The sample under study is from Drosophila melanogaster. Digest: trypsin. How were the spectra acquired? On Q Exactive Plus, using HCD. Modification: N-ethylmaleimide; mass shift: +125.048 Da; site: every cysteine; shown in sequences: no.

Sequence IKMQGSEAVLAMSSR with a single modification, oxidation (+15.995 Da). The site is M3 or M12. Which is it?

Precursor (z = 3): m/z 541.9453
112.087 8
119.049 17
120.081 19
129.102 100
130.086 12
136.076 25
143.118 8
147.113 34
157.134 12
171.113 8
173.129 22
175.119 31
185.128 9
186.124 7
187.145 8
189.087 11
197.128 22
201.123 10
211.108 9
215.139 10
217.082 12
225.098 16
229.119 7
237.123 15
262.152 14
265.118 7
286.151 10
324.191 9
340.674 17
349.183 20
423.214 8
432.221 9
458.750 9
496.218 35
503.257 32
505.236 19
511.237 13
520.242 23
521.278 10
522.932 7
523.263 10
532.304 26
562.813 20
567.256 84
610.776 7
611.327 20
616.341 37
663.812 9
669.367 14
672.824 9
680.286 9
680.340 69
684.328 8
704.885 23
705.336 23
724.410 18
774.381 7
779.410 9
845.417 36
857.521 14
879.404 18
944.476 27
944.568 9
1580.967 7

The ion evidence from y5+ at 567.256, y6+ at 680.340 and b8+ at 845.417 matches a modified M12 and not a modification on M3. Site: M12. Peptide: IKMQGSEAVLAM(ox)SSR.

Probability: 98%
Peak annotations: imm. R-NH3 (112.087), y1+ (175.119), y2+ (262.152), y6++ (340.674), y3+ (349.183), b8++ (423.214), y4-CH4SO+ (432.221), y4+ (496.218), y5-CH4SO+ (503.257), y5+ (567.256), y6-CH4SO+ (616.341), y6+ (680.340), b7+ (774.381), y7+ (779.410), b8+ (845.417)